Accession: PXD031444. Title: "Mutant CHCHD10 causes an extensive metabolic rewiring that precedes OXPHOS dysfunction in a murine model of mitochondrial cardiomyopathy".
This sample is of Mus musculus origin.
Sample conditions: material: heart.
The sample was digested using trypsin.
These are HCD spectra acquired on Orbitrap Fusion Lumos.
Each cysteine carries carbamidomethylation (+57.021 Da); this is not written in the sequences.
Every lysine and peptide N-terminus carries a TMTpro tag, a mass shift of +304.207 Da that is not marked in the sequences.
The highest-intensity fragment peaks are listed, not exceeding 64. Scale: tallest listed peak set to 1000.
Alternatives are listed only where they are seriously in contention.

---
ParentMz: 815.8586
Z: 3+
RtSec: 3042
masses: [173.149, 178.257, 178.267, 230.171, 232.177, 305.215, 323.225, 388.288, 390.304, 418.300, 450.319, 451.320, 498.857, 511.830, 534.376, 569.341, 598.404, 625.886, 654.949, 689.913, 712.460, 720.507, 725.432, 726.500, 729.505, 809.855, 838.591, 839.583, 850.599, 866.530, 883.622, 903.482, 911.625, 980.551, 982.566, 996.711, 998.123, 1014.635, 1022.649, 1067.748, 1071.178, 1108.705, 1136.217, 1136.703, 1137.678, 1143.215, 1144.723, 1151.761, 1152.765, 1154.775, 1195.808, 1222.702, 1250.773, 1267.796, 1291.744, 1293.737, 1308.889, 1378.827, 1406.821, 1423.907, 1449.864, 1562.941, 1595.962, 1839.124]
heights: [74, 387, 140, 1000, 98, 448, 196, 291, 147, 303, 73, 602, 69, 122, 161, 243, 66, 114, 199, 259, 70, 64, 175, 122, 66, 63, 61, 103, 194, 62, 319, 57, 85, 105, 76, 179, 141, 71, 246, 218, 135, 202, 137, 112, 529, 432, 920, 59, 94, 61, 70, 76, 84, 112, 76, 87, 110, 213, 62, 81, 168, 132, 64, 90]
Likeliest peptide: LKGDDLQAIKK (99%)
Mods: only the fixed ones
Error: +2.7 ppm
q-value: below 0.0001
Ion assignments:
mz,ion
451.320,y1
883.622,y2
996.711,y3
498.857,y3²⁺
1067.748,y4
534.376,y4²⁺
1195.808,y5
598.404,y5²⁺
1308.889,y6
654.949,y6²⁺
1423.907,y7
712.460,y7²⁺
1595.962,y9
1014.635,y10²⁺
418.300,b1
850.599,b2
1022.649,b4
511.830,b4²⁺
1137.678,b5
569.341,b5²⁺
1250.773,b6
625.886,b6²⁺
1378.827,b7
689.913,b7²⁺
1449.864,b8
725.432,b8²⁺
1562.941,b9
998.123,b10²⁺
390.304,a1
809.855,precursor-H2O³⁺
305.215,intact tag